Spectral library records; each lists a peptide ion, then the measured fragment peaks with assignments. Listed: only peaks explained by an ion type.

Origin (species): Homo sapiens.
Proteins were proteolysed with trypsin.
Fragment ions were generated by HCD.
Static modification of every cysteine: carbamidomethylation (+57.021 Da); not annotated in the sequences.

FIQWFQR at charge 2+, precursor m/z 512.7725
mass=101.072;height=124 = imm. Q
mass=112.088;height=29 = imm. R-NH3
mass=120.081;height=999 = imm. F
mass=158.093;height=40 = y1-NH3
mass=159.092;height=172 = imm. W
mass=175.119;height=254 = y1
mass=233.165;height=524 = a2
mass=261.160;height=94 = b2
mass=286.152;height=57 = y2-NH3
mass=303.178;height=73 = y2
mass=450.247;height=145 = y3
mass=636.326;height=319 = y4
mass=747.359;height=119 = y5-NH3
mass=764.383;height=495 = y5
mass=877.467;height=47 = y6
Estimated probability: 99%

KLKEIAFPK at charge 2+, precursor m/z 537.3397
mass=120.081;height=130 = imm. F
mass=129.102;height=999 = y1-H2O
mass=130.086;height=82 = y1-NH3
mass=147.113;height=164 = y1
mass=224.176;height=58 = b2-H2O
mass=225.159;height=42 = b2-NH3
mass=226.155;height=271 = y2-H2O
mass=240.133;height=53 = int KE-H2O
mass=242.186;height=114 = b2
mass=244.166;height=707 = y2
mass=258.145;height=36 = int KE
mass=314.172;height=47 = int EIA
mass=353.219;height=29 = int LKE-H2O
mass=370.283;height=32 = b3
mass=371.230;height=35 = int LKE
mass=391.235;height=125 = y3
mass=461.239;height=41 = int EIAF
mass=462.276;height=65 = y4
mass=481.315;height=47 = b4-H2O
mass=575.356;height=115 = y5
mass=612.410;height=33 = b5
mass=666.423;height=27 = b6-NH3
mass=683.450;height=50 = b6
mass=686.384;height=41 = y6-H2O
mass=704.398;height=178 = y6
mass=802.519;height=37 = a7
mass=812.505;height=49 = b7-H2O
mass=814.486;height=28 = y7-H2O
mass=830.515;height=257 = b7
mass=832.494;height=292 = y7
mass=945.577;height=201 = y8
Estimated probability: 99%